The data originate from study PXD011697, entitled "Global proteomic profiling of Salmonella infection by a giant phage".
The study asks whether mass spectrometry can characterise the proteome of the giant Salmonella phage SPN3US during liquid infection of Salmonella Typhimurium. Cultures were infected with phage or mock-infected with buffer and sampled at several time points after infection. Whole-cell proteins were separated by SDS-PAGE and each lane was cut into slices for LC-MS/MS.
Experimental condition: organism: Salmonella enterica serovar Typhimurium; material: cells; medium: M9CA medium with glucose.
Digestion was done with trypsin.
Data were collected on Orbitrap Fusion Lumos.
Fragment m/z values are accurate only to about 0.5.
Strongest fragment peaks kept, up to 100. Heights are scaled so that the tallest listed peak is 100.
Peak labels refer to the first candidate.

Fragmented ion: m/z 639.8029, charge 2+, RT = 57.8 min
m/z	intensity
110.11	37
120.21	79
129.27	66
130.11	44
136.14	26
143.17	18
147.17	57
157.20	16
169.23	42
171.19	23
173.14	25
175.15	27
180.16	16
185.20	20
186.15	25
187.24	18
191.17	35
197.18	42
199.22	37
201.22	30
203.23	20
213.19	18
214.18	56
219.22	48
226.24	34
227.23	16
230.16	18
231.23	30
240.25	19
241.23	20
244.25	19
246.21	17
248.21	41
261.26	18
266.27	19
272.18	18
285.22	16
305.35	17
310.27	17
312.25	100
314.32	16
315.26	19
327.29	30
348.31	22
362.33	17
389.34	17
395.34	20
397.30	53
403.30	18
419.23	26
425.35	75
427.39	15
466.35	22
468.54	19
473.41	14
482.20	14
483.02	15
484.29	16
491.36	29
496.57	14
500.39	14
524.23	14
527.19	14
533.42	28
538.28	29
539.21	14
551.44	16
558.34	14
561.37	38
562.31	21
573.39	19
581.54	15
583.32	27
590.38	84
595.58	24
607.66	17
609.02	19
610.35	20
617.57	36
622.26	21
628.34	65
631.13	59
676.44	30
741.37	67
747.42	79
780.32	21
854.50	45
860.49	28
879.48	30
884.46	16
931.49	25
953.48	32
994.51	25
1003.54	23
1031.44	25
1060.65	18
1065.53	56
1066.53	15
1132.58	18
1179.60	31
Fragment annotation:
- y1 +K, 147.17
- y2 +T, 248.21
- y3 +F, 395.34
- y4 +A, 466.35
- y7 +YVE[Cation:Na], 879.48
- y8 +D, 994.51
- y9 +A, 1065.53
- y9^2, 533.42
- y10 +N, 1179.60
- y10^2, 590.38
- b2 +VN, 214.18
- b3 +A, 285.22
- b8, 884.46
- b9 +F, 1031.44
- b10 +T, 1132.58
- y2-H2O, 230.16
- b2-NH3, 197.18
- a2, 186.15
- precursor-H2O^2, 631.13
- immonium F, 120.21
- immonium Y, 136.14
- y9+i, 1066.53
Candidate: VNADYVEAFTK and a sodium ion in place of a proton (+21.982 Da), position not fixed by the fragments [high, 90%]